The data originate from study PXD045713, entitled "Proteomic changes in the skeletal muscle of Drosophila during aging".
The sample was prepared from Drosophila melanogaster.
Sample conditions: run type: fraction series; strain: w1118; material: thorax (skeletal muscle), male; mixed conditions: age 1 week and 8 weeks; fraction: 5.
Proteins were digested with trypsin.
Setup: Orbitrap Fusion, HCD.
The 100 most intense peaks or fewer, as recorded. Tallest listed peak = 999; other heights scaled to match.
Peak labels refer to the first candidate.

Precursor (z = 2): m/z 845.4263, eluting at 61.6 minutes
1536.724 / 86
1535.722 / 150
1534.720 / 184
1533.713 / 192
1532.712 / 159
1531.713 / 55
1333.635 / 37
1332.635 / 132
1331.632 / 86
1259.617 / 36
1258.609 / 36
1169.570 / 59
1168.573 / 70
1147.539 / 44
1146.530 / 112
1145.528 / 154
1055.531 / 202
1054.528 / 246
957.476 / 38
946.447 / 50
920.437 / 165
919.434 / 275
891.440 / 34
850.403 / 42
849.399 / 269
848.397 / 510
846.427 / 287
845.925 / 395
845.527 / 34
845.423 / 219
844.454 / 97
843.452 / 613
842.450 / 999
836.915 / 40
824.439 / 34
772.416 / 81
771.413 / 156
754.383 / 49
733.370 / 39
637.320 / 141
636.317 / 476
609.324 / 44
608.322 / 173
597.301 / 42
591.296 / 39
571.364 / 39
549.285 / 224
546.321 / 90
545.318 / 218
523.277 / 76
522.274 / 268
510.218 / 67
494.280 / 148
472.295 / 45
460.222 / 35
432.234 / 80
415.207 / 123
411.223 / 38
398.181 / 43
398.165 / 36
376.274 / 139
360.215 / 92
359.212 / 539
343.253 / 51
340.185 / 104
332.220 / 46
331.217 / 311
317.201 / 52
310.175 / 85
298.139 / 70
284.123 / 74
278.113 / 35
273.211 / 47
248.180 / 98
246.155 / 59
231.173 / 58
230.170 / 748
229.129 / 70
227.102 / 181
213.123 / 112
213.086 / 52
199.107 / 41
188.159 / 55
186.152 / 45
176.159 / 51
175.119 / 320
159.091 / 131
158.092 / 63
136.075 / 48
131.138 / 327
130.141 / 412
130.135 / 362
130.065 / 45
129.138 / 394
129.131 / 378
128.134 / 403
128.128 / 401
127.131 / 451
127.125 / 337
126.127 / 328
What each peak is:
175.119	y1 +R
246.155	y2 +A
432.234	y3 +W
545.318	y4 +I
771.413	y6 +PE
842.450	y7 +A
957.476	y8 +D
1054.528	y9 +P
1168.573	y10 +N
1331.632	y11 +Y
359.212	b1 +[TMT6plex]-E
522.274	b2 +Y
636.317	b3 +N
733.370	b4 +P
848.397	b5 +D
919.434	b6 +A
1145.528	b8 +PE
1258.609	b9 +I
158.092	y1-NH3
229.129	y2-NH3
415.207	y3-NH3
754.383	y6-NH3
824.439	y7-H2O
331.217	a1
494.280	a2
608.322	a3
891.440	a6
836.915	precursor-NH3++
845.423	precursor++
199.107	int(PE-CO)
213.086	int(PD)
227.102	int(PE)
278.113	int(YN)
284.123	int(PDA)
298.139	int(APE)
340.185	int(PEI)
398.165	int(NPDA)
411.223	int(APEI)
510.218	int(PDAPE)
597.301	int(PEIWA)
136.075	imm(Y)
159.091	imm(W)
230.170	tag ion
126.127	reporter
127.125	reporter
127.131	reporter
128.128	reporter
128.134	reporter
129.131	reporter
129.138	reporter
130.135	reporter
130.141	reporter
131.138	reporter
231.173	tag ion iso1
332.220	a1 iso1
360.215	b1 iso1
523.277	b2 iso1
546.321	y4 iso1
609.324	a3 iso1
637.320	b3 iso1
772.416	y6 iso1
843.452	y7 iso1
844.454	y7 iso2
845.925	precursor++ iso1
846.427	precursor++ iso2
849.399	b5 iso1
850.403	b5 iso2
920.437	b6 iso1
1055.531	y9 iso1
1146.530	b8 iso1
1147.539	b8 iso2
1169.570	y10 iso1
1259.617	b9 iso1
1332.635	y11 iso1
1333.635	y11 iso2
Rank 1: [TMT6plex]-EYNPDAPEIWAR [0.99]
Modifications: a TMT 6/10/11-plex tag on the N-terminus
Formula: C74[13C]4H113N18[15N]O23
Intensity explained: 87%
Bond coverage: 10 of 11
Taxon: Drosophila melanogaster
Observed mass: 1688.838 Da
Order not fixed by the main ion series: P7-E8